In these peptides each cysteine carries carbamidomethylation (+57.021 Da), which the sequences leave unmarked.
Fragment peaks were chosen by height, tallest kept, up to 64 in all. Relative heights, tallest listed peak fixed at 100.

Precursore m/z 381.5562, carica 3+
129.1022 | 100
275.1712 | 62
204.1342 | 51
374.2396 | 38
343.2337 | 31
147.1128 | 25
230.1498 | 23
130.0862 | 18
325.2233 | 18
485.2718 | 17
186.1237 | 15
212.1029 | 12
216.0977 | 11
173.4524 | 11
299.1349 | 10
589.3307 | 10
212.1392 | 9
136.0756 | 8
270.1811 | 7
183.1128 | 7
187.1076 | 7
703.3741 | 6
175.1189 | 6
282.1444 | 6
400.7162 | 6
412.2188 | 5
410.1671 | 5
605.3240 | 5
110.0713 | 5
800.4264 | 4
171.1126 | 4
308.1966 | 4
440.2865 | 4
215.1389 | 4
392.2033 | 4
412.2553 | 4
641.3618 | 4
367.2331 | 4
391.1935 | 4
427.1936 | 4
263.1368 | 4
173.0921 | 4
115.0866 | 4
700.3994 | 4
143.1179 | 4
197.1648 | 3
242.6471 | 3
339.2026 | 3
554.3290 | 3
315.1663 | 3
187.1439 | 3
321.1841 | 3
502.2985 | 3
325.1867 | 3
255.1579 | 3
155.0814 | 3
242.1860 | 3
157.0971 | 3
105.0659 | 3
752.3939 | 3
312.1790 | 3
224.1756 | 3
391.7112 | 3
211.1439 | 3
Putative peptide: TKLPNSQVAGK [confident, 99%]
PTMs: none; Intensity explained: 81%; Bonds covered: 9 of 10; Protein: Phosphate acetyltransferase (pta, A0AA86DY27); Residues: 622-632; Order not shown by the fragments: T1-K2
Matched peaks:
y1-18	129.10
y1-17	130.09
internal VA-28	143.12
y1	147.11
internal VA	171.11
y2-18	186.12
y2-17	187.11
y2	204.13
internal LP	211.14
internal PN	212.10
b2-18	212.14
internal SQ	216.10
b2	230.15
internal KL	242.19
y3	275.17
internal PNS	299.13
b6-18^2+	312.18
internal SQV	315.17
b6^2+	321.18
internal LPN	325.19
b3-18	325.22
b3	343.23
y4	374.24
y8-18^2+	391.71
y8-17^2+	392.20
y8^2+	400.72
internal LPNS	412.22
internal PNSQ	427.19
b4	440.29
y5-17	485.27
y5	502.30
b5	554.33
y6	589.33
b6	641.36
y7	703.37
b7-17	752.39
y8	800.43

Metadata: Species listed for the study: Sulfurospirillum multivorans and Sulfurospirillum cavolei NBRC 109482. The sample: material: cells; extract: crude extract, short SDS gel cleanup. Digested with trypsin. The mass spectrometer used was Orbitrap Fusion, with HCD as the fragmentation method.